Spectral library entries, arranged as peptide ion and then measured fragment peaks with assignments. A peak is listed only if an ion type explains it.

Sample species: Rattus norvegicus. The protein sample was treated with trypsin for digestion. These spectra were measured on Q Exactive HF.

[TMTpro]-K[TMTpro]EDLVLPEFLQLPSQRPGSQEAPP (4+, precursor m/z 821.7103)
116.071	96	y1
120.081	87	immonium F
213.123	705	y2
227.103	57	int PE
242.150	23	int LQ
374.171	65	int PEF
487.255	29	int LPEF
615.314	37	int PEFLQ
728.398	24	int PEFLQL
981.586	187	b3
1094.670	197	b4
1153.561	18	y11
1165.743	72	a5
1193.738	580	b5
1250.614	260	y12
1278.827	50	a6
1306.823	999	b6
1403.876	25	b7
1504.923	31	a8
1532.918	420	b8
1651.993	78	a9
1679.985	279	b9
1793.070	146	b10
1921.129	107	b11
2034.214	36	b12
2502.457	29	b16
3071.702	24	b22
Chance of being right: 0.99